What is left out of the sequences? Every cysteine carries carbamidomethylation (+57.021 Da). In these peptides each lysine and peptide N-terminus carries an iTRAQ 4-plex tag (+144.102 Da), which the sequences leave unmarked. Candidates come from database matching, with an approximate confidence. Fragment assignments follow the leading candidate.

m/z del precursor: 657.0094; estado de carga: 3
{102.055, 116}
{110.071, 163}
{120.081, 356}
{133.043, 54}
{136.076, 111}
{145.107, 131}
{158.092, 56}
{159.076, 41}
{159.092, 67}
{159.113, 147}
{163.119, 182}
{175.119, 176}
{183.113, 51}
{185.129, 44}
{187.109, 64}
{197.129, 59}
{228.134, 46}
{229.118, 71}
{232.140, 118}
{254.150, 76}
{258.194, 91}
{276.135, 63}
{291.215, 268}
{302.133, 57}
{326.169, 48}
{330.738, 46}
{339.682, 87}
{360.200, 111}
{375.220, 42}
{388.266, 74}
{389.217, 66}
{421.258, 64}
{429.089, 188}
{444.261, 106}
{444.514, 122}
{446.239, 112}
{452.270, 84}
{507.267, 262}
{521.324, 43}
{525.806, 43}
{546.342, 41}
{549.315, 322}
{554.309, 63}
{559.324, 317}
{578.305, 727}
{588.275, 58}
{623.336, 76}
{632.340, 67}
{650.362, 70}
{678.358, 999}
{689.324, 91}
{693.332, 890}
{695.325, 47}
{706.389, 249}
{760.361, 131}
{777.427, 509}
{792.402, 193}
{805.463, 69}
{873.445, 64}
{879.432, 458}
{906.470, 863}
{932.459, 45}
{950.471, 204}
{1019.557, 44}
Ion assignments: 175.119 y1 +R | 232.140 y2 +G | 360.200 y3 +Q | 507.267 y4 +F | 578.305 y5 +A | 693.332 y6 +D | 792.402 y7 +V | 879.432 y8 +S | 950.471 y9 +A | 258.194 b1 +L | 421.258 b2 +Y | 549.315 b3 +Q | 678.358 b4 +E | 777.427 b5 +V | 906.470 b6 +E | 1019.557 b7 +I | 158.092 y1-NH3 | 932.459 y9-H2O | 521.324 a3 | 650.362 a4 | 159.076 internal-AS | 159.113 internal-SV-CO | 185.129 internal-IA | 187.109 internal-SV | 229.118 internal-EV | 276.135 internal-FQ | 302.133 internal-SVD | 102.055 E immonium | 120.081 F immonium | 136.076 Y immonium
Plausible peptides:
1. LYQEVEIASVDAFQGR: firm, 99%
Calculated mass: 1968.0074 Da; Precursor mass error: -0.5 ppm; Intensity explained: 68%; Backbone bonds with an ion: 15 of 15; Protein match: Regulator of nonsense transcripts 1 (UPF1, Q92900); Residues: 828-843

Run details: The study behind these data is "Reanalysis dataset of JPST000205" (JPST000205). Sample from Homo sapiens. The sample: strain: HCT116; material: cells; health: colorectal cancer; itraq mix: metastatic clone (116, 117) vs non-metastatic parent clone (114, 115). The protein sample was treated with trypsin for digestion. Instrument of acquisition: LTQ Orbitrap Velos.